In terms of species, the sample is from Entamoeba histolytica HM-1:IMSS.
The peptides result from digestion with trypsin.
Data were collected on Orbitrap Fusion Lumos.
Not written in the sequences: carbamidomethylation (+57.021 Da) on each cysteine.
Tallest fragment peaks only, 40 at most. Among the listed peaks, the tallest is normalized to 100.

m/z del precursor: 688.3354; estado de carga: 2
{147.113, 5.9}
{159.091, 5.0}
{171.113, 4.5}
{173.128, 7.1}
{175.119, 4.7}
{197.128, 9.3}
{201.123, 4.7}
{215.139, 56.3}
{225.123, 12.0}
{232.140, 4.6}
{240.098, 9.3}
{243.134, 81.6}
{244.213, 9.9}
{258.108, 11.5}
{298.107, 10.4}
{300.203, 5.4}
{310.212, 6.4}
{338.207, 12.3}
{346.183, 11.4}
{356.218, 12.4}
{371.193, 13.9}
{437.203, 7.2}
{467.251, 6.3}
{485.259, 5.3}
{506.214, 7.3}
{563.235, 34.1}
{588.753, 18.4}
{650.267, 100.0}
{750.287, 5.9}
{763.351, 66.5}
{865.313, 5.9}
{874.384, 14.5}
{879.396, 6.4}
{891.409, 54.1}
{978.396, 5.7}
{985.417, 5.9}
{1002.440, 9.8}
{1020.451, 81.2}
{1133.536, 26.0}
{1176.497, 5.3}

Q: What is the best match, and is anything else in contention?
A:
  ELIEQLSGCGGGR [very high, 99%]

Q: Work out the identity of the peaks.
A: {"internal-LS-CO": 173.128, "y1": 175.119, "internal-LS": 201.123, "a2": 215.139, "b2-H2O": 225.123, "y2": 232.140, "internal-EQ-H2O": 240.098, "b2": 243.134, "internal-EQ": 258.108, "b3-H2O": 338.207, "y4": 346.183, "b3": 356.218, "internal-IEQ": 371.193, "y9-H2O++": 437.203, "b4-H2O": 467.251, "b4": 485.259, "y5": 506.214, "y6": 563.235, "y7": 650.267, "y8": 763.351, "y9-NH3": 874.384, "y9": 891.409, "y10-H2O": 1002.440, "y10": 1020.451, "y11": 1133.536}

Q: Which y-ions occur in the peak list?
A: y1, y2, y4, y5, y6, y7, y8, y9, y10 and y11.

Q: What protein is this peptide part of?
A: C_GCAxxG_C_C family protein (EHI_005970, C4M2N2), residues 36 to 48.

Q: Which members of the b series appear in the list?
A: b2, b3 and b4.